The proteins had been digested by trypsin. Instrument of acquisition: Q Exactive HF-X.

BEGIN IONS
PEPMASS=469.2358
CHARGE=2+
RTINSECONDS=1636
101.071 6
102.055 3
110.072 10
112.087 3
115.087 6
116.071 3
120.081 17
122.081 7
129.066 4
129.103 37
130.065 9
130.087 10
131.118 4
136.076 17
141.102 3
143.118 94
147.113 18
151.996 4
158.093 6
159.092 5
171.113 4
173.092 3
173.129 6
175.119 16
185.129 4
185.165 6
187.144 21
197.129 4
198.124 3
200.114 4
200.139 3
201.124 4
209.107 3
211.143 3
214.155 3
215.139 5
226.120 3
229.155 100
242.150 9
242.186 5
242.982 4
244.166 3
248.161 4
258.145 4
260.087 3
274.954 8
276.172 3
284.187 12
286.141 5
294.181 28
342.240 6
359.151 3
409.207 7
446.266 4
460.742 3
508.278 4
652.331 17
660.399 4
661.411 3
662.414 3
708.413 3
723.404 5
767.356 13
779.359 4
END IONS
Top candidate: (+57.02)-LDGSVDFK
Conf.: probable, 90%
Competing matches: none
Monoisotopic mass: 936.4553 Da
Mass error: +1.9 ppm
Precursor neutral mass: 936.457 Da
Residues the ladder does not order: G3-S4
Peaks accounted for: 120.081: imm F; 129.103: y1-H2O; 130.087: y1-NH3; 143.118: a1; 147.113: y1; 171.113: b1; 258.145: a2; 260.087: internal-DGS; 276.172: y2-H2O; 286.141: b2; 294.181: y2; 409.207: y3; 508.278: y4; 652.331: y6; 767.356: y7